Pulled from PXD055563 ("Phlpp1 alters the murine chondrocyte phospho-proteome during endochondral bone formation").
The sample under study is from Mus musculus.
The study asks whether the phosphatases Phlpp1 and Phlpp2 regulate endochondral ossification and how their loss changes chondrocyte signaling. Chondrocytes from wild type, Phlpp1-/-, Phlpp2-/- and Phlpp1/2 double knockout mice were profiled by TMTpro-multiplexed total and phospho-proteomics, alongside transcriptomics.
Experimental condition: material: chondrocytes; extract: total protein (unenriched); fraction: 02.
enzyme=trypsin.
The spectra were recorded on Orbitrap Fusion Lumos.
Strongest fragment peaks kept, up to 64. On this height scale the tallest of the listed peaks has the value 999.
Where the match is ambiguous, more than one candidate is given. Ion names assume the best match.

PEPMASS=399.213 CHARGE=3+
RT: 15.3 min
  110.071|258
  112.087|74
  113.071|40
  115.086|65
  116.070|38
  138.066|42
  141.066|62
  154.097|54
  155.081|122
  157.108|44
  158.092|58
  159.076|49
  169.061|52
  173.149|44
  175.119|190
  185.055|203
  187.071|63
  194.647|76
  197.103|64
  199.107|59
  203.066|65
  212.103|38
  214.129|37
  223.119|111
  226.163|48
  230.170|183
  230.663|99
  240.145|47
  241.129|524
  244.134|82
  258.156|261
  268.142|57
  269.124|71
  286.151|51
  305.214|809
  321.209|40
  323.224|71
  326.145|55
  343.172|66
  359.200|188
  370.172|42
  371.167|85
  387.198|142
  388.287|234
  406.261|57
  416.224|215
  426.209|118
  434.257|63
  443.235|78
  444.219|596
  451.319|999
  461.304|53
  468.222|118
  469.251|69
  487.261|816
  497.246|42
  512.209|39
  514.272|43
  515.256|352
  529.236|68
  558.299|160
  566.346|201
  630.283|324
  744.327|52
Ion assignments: 112.087 -> immonium R-NH3; 159.076 -> EG-CO internal; 169.061 -> EG-H2O internal; 187.071 -> EG internal; 226.163 -> y(1)²⁺; 240.145 -> b(2)-H2O; 241.129 -> b(2)-NH3; 258.156 -> b(2); 268.142 -> RE-H2O internal; 286.151 -> RE internal; 305.214 -> tag ion; 343.172 -> REG internal; 359.200 -> a(3); 370.172 -> b(3)-NH3; 387.198 -> b(3); 416.224 -> a(4); 426.209 -> b(4)-H2O; 444.219 -> b(4); 451.319 -> y(1); 487.261 -> a(5); 497.246 -> b(5)-H2O; 515.256 -> b(5); 566.346 -> y(2); 630.283 -> b(6)
Matches:
- TREGADDK[TMTpro], 99%
Elemental formula: C42[13C]7H83N13[15N]2O19
Theoretical neutral mass: 1194.6165 Da
Matched intensity: 64%
Source protein: Golgi-resident adenosine 3',5'-bisphosphate 3'-phosphatase (Bpnt2, Q80V26)
Observed mass: 1194.617 Da
Order not fixed by the main ion series: T1-R2